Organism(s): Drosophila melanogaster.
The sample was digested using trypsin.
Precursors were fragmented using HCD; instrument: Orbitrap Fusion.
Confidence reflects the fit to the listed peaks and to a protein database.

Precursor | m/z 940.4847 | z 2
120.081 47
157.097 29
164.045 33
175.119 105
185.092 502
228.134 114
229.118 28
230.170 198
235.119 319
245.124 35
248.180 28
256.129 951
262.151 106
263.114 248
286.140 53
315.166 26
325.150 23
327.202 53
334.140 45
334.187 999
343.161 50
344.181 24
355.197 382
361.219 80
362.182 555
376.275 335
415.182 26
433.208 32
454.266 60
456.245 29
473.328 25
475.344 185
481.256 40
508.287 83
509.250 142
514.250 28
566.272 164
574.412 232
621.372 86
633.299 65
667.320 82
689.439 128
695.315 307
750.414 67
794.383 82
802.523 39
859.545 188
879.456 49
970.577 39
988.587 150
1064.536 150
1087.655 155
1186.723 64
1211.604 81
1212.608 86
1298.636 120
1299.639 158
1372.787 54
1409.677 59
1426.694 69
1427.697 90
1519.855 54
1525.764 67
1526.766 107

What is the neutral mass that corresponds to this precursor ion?
The value is 1878.955 Da, the product of (m/z − 1.00728) and 2.

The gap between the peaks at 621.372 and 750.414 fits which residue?
Subtraction gives 129.042, which matches the residue mass of glutamate (E) (129.043).

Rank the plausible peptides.
(+42.01)-AAAVVQSFGQEELFVSR
ID confidence: 99%
Runners-up: none

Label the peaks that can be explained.
120.08 immonium F, 157.10 a2, 175.12 y1, 185.09 b2, 228.13 a3, 245.12 y2-NH3, 256.13 b3, 262.15 y2, 315.17 internal VQS, 327.20 a4, 355.20 b4, 361.22 y3, 454.27 b5, 508.29 y4, 621.37 y5, 750.41 y6, 879.46 y7, 1064.54 y9, 1211.60 y10, 1212.61 y10 iso1, 1298.64 y11, 1299.64 y11 iso1, 1409.68 y12-NH3, 1426.69 y12, 1427.70 y12 iso1, 1525.76 y13, 1526.77 y13 iso1

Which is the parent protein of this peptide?
GEO07195p1 (Dmel\CG13117, Q9VL93), residues 2 to 18.

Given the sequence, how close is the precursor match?
With a calculated m/z of 940.4811, the error comes to +3.9 ppm.

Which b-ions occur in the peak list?
b2, b3, b4 and b5.

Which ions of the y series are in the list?
y1, y2, y3, y4, y5, y6, y7, y9, y10, y11, y12 and y13.